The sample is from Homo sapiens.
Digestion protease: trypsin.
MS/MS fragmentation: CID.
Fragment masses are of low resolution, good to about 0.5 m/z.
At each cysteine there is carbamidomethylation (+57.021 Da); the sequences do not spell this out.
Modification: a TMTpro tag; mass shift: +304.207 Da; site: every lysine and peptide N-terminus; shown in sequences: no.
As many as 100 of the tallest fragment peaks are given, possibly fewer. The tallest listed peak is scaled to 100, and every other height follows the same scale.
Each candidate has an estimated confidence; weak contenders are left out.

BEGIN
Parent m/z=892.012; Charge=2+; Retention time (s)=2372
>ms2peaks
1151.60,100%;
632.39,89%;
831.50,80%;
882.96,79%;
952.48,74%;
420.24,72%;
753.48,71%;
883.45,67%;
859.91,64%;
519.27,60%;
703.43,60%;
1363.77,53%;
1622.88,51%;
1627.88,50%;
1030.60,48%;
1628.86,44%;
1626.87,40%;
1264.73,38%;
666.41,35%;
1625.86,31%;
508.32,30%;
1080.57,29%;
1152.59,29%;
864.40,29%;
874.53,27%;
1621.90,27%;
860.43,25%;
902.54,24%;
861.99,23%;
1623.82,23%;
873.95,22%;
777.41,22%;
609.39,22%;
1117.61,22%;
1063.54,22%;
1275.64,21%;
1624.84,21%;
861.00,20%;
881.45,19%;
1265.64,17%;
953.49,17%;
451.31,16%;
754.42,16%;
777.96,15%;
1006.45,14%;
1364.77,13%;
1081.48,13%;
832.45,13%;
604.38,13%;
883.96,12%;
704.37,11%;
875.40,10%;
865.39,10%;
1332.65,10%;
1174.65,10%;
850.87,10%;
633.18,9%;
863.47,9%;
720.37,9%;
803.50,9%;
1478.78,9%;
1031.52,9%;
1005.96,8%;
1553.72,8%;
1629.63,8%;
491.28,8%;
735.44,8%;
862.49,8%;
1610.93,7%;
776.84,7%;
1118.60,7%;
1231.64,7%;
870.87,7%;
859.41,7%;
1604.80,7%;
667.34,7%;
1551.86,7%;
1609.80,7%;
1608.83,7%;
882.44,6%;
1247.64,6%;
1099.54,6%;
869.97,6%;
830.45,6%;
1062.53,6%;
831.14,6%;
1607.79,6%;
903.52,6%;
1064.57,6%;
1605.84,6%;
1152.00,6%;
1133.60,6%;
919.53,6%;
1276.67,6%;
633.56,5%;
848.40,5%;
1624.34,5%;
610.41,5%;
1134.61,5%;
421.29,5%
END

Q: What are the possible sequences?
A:
1) DVIAQAQSGTGK [99%]

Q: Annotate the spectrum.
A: b1 (420.24), b1+i (421.29), y1 (451.31), y2 (508.32), b2 (519.27), a3 (604.38), y3 (609.39), y3+i (610.41), b3 (632.39), y4 (666.41), y4+i (667.34), b4 (703.43), b4+i (704.37), y5-H2O (735.44), y5 (753.48), y5+i (754.42), a5 (803.50), b5 (831.50), b5+i (832.45), y6-H2O (863.47), a6 (874.53), y6 (881.45), y6+i (882.44), parent-H2O^2 (882.96), b6 (902.54), b6+i (903.52), y7 (952.48), y7+i (953.49), b7 (1030.60), b7+i (1031.52), y8-H2O (1062.53), y8-NH3 (1063.54), y8-NH3+i (1064.57), y8 (1080.57), y8+i (1081.48), b8-H2O (1099.54), b8 (1117.61), b8+i (1118.60), y9-H2O (1133.60), y9 (1151.60), b9 (1174.65), y10 (1264.73), y10+i (1265.64), b10 (1275.64), b10+i (1276.67), b11 (1332.65), y11 (1363.77), y11+i (1364.77)